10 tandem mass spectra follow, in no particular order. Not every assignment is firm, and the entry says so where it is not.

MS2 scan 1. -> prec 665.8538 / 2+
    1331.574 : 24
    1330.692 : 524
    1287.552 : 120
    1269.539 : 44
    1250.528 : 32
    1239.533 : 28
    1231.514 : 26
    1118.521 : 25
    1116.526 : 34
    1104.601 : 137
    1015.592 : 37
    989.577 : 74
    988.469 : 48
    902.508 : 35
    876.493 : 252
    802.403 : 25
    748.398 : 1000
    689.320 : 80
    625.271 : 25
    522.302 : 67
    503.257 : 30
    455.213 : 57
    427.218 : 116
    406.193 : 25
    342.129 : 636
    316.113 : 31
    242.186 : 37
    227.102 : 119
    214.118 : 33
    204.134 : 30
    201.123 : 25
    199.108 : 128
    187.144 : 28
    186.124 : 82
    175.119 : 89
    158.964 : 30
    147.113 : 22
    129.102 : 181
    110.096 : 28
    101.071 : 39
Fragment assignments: none
Assignment: no peptide assigned

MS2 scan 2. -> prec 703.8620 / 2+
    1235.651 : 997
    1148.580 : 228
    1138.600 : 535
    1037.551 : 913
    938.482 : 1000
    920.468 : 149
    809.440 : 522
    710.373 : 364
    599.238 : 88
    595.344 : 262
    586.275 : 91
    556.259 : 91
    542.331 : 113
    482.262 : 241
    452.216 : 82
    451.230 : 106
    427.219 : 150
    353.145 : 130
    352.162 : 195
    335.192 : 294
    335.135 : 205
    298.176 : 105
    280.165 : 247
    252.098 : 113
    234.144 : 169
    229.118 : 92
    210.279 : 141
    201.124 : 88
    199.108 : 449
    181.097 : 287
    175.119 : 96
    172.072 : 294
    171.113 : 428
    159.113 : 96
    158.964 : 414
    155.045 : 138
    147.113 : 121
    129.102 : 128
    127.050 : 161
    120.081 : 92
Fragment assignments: none
Assignment: no confident match

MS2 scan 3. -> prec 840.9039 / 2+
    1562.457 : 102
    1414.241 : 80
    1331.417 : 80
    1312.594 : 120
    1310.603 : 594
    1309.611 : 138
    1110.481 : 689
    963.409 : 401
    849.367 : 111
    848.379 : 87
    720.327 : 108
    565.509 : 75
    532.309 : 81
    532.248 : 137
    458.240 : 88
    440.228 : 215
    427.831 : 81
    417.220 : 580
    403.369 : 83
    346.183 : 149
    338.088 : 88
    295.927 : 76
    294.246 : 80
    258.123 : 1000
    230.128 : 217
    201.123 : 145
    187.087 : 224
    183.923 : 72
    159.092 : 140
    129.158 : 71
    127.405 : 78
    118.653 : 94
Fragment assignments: none
Assignment: unidentified

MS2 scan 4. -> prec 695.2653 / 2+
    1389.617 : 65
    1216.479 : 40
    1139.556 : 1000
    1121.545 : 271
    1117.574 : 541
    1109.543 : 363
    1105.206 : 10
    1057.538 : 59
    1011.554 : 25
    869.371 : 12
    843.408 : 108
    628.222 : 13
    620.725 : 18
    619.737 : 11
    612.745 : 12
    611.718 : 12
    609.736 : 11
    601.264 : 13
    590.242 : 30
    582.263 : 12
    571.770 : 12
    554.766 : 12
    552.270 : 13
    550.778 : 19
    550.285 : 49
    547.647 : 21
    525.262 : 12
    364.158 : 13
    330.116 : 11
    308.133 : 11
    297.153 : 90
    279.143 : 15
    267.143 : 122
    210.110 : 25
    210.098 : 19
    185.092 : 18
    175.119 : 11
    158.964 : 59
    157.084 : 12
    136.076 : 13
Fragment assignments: none
Assignment: no confident match

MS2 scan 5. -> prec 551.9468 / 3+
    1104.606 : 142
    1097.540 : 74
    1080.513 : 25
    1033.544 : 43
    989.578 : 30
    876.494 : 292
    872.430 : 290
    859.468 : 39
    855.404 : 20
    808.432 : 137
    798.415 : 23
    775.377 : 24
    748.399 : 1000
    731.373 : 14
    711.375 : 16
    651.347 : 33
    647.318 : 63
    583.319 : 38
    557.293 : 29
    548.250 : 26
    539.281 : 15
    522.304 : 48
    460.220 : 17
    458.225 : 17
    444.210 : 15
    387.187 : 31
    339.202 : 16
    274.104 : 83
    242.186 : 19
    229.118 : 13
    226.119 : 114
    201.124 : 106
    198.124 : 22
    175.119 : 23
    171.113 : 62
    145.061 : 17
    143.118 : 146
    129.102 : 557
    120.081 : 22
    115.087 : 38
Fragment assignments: 175.119 [y1 +R] | 548.250 [y4 +EM(ox)P] | 647.318 [y5 +V] | 775.377 [y6 +Q] | 872.430 [y7 +P] | 1097.540 [y9 +PQ] | 171.113 [b2 +AV] | 444.210 [b5 +SGE] | 557.293 [b6 +L] | 583.319 [y5-CH4SO] | 711.375 [y6-CH4SO] | 808.432 [y7-CH4SO] | 855.404 [y7-NH3] | 1033.544 [y9-CH4SO] | 1080.513 [y9-NH3] | 539.281 [b6-H2O] | 143.118 [a2] | 274.104 [internal SGE] | 339.202 [internal LPQ] | 387.187 [internal SGEL]
Assignment: AVSGELPQPQVEM(ox)PR, probability 0.99

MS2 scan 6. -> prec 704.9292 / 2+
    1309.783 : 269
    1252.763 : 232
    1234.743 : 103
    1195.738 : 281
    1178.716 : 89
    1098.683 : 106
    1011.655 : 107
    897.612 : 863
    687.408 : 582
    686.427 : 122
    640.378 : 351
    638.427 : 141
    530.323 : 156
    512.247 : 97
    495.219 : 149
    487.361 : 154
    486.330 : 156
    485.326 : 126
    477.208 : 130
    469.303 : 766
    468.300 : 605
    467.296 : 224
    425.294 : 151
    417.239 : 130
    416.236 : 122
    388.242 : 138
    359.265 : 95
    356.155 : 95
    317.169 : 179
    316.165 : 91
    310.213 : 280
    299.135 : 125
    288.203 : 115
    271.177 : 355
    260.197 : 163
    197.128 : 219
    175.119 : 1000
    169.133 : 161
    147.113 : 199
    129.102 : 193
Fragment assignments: 147.113 [y1 +K] | 260.197 [y2 +L] | 359.265 [y3 +V] | 487.361 [y4 +K] | 897.612 [y8] | 1011.655 [y9 +N] | 1098.683 [y10 +S] | 1195.738 [y11 +P] | 1252.763 [y12 +G] | 1309.783 [y13 +G] | 512.247 [b6] | 1178.716 [y11-NH3] | 1234.743 [y12-H2O] | 495.219 [b6-NH3] | 129.102 [a2] | 299.135 [internal PSN] | 356.155 [internal GPSN] | 638.427 [internal PTLVKV]
Assignment: VGGPSNPTLVKVLK, probability 0.99

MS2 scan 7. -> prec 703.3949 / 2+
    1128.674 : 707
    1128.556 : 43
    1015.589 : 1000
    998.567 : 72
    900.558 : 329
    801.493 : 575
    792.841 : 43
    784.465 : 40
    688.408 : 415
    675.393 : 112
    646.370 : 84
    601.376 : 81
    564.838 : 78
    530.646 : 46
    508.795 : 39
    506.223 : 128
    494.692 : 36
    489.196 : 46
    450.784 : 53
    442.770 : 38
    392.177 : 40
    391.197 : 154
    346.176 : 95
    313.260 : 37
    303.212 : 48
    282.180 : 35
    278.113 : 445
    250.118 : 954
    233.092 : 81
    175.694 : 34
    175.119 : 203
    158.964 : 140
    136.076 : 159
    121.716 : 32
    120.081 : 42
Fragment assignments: 175.119 [y1 +R] | 303.212 [y2 +K] | 601.376 [y5 +NAI] | 688.408 [y6 +S] | 801.493 [y7 +L] | 900.558 [y8 +V] | 450.784 [y8^2] | 1015.589 [y9 +D] | 1128.674 [y10 +L] | 564.838 [y10^2] | 646.370 [y11^2 +Y] | 278.113 [b2 +NY] | 391.197 [b3 +L] | 506.223 [b4 +D] | 784.465 [y7-NH3] | 998.567 [y9-NH3] | 489.196 [b4-NH3] | 250.118 [a2] | 392.177 [internal YLD] | 136.076 [imm Y]
Assignment: NYLDVLSNAIKR, probability 0.99

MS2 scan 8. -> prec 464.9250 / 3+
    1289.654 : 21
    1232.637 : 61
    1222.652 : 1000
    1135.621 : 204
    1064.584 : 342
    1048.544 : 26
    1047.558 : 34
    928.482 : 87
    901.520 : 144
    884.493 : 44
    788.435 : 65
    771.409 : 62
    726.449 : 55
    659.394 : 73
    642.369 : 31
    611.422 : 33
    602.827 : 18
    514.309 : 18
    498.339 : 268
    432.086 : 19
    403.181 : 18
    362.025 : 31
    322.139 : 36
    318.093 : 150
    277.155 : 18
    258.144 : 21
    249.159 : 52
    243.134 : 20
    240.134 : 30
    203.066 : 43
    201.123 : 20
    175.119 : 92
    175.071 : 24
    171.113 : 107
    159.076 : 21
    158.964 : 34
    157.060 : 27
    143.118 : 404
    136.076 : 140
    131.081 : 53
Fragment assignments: 175.119 [y1 +R] | 659.394 [y5] | 788.435 [y6 +E] | 901.520 [y7 +L] | 1064.584 [y8 +Y] | 1135.621 [y9 +A] | 1222.652 [y10 +S] | 171.113 [b2 +GL] | 258.144 [b3 +S] | 514.309 [y4-NH3] | 642.369 [y5-NH3] | 771.409 [y6-NH3] | 884.493 [y7-NH3] | 1047.558 [y8-NH3] | 602.827 [y10-H2O^2] | 240.134 [b3-H2O] | 143.118 [a2] | 131.081 [internal SA-CO] | 159.076 [internal SA] | 201.123 [internal LS] | 243.134 [internal LE] | 249.159 [internal YL-CO] | 277.155 [internal YL] | 322.139 [internal SAY] | 136.076 [imm Y]
Assignment: GLSAYLEQSIRR, probability 0.99

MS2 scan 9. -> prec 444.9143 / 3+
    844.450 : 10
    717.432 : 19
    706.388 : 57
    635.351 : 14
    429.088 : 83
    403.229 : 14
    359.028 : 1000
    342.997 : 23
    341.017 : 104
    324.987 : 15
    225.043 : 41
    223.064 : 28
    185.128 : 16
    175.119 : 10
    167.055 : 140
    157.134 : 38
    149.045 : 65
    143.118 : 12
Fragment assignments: 175.119 [y1 +R] | 403.229 [y3 +VE]
Assignment: IRFEVDGIVER, probability 0.60; else something else, probability 0.40

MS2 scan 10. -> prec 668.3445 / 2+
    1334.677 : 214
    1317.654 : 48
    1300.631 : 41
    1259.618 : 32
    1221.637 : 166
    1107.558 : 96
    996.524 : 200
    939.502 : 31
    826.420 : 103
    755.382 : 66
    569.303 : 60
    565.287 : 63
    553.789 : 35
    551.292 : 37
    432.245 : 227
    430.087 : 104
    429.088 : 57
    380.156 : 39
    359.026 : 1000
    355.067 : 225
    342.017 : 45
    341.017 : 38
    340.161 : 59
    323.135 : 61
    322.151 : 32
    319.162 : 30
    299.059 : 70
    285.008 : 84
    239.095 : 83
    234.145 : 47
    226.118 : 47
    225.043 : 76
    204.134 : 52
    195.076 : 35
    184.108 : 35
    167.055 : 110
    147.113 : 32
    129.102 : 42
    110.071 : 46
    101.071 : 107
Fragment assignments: 147.113 [y1 +K] | 234.145 [y2 +S] | 432.245 [y4 +PT] | 569.303 [y5 +H] | 755.382 [y6 +W] | 826.420 [y7 +A] | 939.502 [y8 +L] | 996.524 [y9 +G] | 1221.637 [y11 +PQ] | 340.161 [b3 +NPQ] | 129.102 [y1-H2O] | 551.292 [y5-H2O] | 1107.558 [y10-NH3] | 553.789 [y10-H2O^2] | 195.076 [b2-NH3] | 322.151 [b3-H2O] | 323.135 [b3-NH3] | 380.156 [b4-NH3] | 184.108 [a2] | 101.071 [imm Q] | 110.071 [imm H]
Assignment: NPQGLAWHPTSK, probability 0.99

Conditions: Material from Candidatus Nitrosocaldus cavascurensis was analysed. The study investigates the subunit composition of the archaeal ammonia monooxygenase (AMO) complex using blue-native PAGE complexome profiling of membrane protein complexes. This dataset covers the thermophilic ammonia-oxidizing archaeon Nitrosocaldus cavascurensis, grown as a bioreactor batch culture; selected gel bands from one membrane preparation were analysed by mass spectrometry. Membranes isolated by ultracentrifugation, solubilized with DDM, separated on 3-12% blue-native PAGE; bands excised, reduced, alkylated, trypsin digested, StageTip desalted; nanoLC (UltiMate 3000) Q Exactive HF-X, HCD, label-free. Proteolysis: trypsin. Multiply charged fragments may be listed at their singly charged m/z, since the data were charge-deconvoluted.